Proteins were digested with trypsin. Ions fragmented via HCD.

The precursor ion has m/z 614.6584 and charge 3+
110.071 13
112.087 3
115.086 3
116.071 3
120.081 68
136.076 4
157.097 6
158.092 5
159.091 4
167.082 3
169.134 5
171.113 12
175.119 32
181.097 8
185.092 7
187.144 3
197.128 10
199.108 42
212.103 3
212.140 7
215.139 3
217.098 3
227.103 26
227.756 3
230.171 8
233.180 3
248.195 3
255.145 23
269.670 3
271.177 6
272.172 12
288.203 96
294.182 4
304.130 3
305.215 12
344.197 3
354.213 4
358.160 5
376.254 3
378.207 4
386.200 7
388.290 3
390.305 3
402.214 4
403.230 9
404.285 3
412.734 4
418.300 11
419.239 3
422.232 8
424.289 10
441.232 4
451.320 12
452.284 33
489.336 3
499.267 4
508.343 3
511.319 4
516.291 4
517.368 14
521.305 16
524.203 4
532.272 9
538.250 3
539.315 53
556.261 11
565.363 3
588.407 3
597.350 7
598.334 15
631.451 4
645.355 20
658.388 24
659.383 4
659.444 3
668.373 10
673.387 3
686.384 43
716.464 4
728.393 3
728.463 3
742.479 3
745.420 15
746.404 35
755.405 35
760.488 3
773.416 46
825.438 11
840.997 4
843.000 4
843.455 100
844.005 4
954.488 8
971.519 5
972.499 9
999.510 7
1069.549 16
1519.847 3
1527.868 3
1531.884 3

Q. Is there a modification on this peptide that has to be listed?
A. Reportable modification: yes; a TMTpro tag on the N-terminus.

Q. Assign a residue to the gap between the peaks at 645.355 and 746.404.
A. Observed 101.049, residue mass 101.048, matched to threonine (T).

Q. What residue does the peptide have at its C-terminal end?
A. It is arginine (R).

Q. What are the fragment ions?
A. {"175.119": "y1", "288.203": "y2", "403.230": "y3", "532.272": "y4", "645.355": "y5", "746.404": "y6", "843.455": "y7", "422.232": "y7++", "972.499": "y8", "1069.549": "y9", "452.284": "b1", "539.315": "b2", "686.384": "b3", "773.416": "b4", "999.510": "b6", "158.092": "y1-NH3", "271.177": "y2-NH3", "386.200": "y3-NH3", "728.393": "y6-H2O", "954.488": "y8-H2O", "521.305": "b2-H2O", "668.373": "b3-H2O", "755.405": "b4-H2O", "424.289": "a1", "511.319": "a2", "658.388": "a3", "745.420": "a4", "971.519": "a6", "157.097": "internal-SP-CO", "167.082": "internal-SP-H2O", "171.113": "internal-PT-CO", "181.097": "internal-PT-H2O", "185.092": "internal-SP", "187.144": "internal-TL-CO", "197.128": "internal-TL-H2O", "199.108": "internal-PT", "215.139": "internal-TL", "227.103": "internal-PE", "358.160": "internal-LED", "441.232": "internal-EPTL", "556.261": "internal-PTLED", "112.087": "immonium R-NH3", "120.081": "immonium F", "305.215": "whole tag"}

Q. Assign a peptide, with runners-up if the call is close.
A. [TMTpro]-FSFSPEPTLEDIR
Conf.: 0.99
Also possible: -

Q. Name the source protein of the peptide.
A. dCTP pyrophosphatase 1 (DCTPP1, Q9H773), residues 23 to 35.

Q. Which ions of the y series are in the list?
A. y1, y2, y3, y4, y5, y6, y7, y8 and y9.

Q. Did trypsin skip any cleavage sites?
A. No missed sites.

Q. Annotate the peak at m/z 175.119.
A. The annotation at m/z 175.119 is y1, which stands for the last residue (R), charge 1+.